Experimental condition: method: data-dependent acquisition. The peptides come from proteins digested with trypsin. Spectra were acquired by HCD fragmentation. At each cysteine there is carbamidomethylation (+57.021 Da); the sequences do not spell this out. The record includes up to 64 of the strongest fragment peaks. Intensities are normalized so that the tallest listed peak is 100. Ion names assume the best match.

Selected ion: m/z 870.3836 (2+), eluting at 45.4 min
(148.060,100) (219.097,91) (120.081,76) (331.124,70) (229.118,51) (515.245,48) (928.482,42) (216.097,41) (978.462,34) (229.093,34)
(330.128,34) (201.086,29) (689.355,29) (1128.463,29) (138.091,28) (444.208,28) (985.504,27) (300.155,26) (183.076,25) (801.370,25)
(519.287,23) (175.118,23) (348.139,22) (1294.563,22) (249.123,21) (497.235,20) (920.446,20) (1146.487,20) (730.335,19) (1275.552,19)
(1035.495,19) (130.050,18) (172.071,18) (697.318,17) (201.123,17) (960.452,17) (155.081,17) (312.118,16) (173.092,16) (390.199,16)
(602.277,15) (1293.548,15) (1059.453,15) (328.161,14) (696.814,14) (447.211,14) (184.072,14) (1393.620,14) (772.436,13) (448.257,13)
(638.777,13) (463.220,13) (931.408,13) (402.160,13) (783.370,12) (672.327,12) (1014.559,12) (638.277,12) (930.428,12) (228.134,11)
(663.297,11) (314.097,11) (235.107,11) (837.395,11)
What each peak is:
- 148.060: y1 +E
- 219.097: y2 +A
- 348.139: y3 +E
- 447.211: y4 +V
- 216.097: b2 +SQ
- 331.124: b3 +D
- 444.208: b4 +L
- 515.245: b5 +A
- 602.277: b6 +S
- 730.335: b7 +Q
- 801.370: b8 +A
- 1059.453: b10 +EE
- 1146.487: b11 +S
- 1293.548: b12 +F
- 130.050: y1-H2O
- 201.086: y2-H2O
- 330.128: y3-H2O
- 663.297: y6-H2O
- 314.097: b3-NH3
- 497.235: b5-H2O
- 1275.552: b12-H2O
- 201.123: internal DL-CO
- 229.118: internal DL
- 235.107: internal SF
- 300.155: internal DLA
- 463.220: internal ESFV
- 120.081: Imm-F
Matches:
- SQDLASQAEESFVEAE: 99%
PTMs: none; Molecular formula: C72H110N18O32; Monoisotopic mass: 1738.7534 Da; Bonds covered: 13 of 15; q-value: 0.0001; Neutral mass: 1738.753 Da; Order taken from the database: S1-Q2